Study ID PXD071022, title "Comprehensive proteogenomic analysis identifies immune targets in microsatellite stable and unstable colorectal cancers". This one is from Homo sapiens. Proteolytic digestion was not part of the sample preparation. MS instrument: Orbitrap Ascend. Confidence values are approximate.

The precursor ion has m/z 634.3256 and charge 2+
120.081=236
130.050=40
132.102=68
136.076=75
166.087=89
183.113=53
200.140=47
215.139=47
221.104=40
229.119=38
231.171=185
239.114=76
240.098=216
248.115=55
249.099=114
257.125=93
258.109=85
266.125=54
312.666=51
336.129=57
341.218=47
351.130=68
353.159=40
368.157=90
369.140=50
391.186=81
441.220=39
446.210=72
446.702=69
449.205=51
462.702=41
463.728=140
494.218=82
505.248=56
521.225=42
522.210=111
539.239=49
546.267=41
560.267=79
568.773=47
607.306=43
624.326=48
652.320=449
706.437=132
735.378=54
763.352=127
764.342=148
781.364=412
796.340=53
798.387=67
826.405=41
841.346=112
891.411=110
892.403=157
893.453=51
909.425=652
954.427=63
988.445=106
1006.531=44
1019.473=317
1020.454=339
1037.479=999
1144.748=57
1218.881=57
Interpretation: QHSWIEQQVL, confident
Modifications: none | Theoretical neutral mass: 1266.6357 Da | Error: +0.8 ppm | Bonds covered: 8 of 9 | Order not fixed by the main ion series: Q1-H2
Assigned peaks:
- 132.102: y1
- 231.171: y2
- 266.125: b2
- 353.159: b3
- 539.239: b4
- 652.320: b5
- 781.364: b6
- 391.186: b6²⁺
- 909.425: b7
- 1037.479: b8
- 568.773: b9²⁺
- 341.218: y3-H2O
- 248.115: b2-H2O
- 249.099: b2-NH3
- 336.129: b3-NH3
- 521.225: b4-H2O
- 522.210: b4-NH3
- 763.352: b6-H2O
- 764.342: b6-NH3
- 891.411: b7-H2O
- 892.403: b7-NH3
- 446.210: b7-H2O²⁺
- 446.702: b7-NH3²⁺
- 1019.473: b8-H2O
- 1020.454: b8-NH3
- 560.267: b9-NH3²⁺
- 624.326: a5
- 240.098: int EQ-H2O
- 257.125: int QQ
- 258.109: int EQ